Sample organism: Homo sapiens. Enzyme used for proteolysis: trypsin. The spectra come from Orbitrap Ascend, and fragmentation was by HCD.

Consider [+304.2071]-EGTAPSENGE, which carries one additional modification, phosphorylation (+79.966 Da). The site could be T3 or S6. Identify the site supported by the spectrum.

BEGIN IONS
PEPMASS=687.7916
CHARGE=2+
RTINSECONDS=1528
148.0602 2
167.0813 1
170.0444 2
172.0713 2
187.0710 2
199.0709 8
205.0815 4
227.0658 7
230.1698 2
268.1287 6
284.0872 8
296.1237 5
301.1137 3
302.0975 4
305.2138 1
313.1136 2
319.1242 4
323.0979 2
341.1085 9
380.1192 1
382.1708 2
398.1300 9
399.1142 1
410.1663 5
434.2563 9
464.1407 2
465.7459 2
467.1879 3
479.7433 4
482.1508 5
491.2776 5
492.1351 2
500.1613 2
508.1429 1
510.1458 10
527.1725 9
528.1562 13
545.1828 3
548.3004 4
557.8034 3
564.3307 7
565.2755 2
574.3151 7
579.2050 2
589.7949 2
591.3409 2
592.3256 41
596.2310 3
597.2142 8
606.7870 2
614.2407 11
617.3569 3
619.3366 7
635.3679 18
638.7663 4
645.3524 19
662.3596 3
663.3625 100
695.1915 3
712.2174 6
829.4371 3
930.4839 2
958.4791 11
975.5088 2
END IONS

The modified residue is S6: [+304.2071]-EGTAPS[+79.9663]ENGE. Placement on S6 fits b3 at 592.3256, b4 at 663.3625 and y6 at 712.2174; placement on T3 does not.

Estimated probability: 0.99
Fragment annotation: y1 at 148.0602 | int. NG at 172.0713 | y2-H2O at 187.0710 | y2 at 205.0815 | y3-H2O at 301.1137 | y3-NH3 at 302.0975 | intact tag at 305.2138 | y3 at 319.1242 | b1 at 434.2563 | b2 at 491.2776 | int. PS[+79.9663]EN at 508.1429 | a3 at 564.3307 | b3-H2O at 574.3151 | b3 at 592.3256 | y6-H3PO4 at 614.2407 | a4 at 635.3679 | b4-H2O at 645.3524 | b4 at 663.3625 | y6-NH3 at 695.1915 | y6 at 712.2174 | b6-H3PO4 at 829.4371 | b7-H3PO4 at 958.4791